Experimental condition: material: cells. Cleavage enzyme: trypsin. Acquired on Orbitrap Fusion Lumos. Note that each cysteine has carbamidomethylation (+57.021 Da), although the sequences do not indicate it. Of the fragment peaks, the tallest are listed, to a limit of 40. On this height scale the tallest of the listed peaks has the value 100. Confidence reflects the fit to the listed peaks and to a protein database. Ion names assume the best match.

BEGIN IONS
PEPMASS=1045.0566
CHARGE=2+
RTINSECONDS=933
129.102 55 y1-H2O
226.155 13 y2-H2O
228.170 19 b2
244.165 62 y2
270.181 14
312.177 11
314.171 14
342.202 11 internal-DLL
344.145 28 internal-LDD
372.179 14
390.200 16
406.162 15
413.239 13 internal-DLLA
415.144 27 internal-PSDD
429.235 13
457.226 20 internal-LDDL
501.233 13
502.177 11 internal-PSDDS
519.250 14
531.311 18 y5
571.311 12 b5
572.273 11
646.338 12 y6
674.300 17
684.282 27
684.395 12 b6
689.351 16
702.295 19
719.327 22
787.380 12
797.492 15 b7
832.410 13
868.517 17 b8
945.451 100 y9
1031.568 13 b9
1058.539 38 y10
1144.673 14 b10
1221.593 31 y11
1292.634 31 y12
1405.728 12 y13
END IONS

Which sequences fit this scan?
VKLDDLLAYLPSDDSSLPK
Confidence: 0.99

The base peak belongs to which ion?
Assignment for m/z 945.451: y9, i.e. the last 9 residues (PSDDSSLPK), charge 1+.

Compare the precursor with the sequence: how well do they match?
Calculated m/z 1045.0568 implies an error of -0.2 ppm.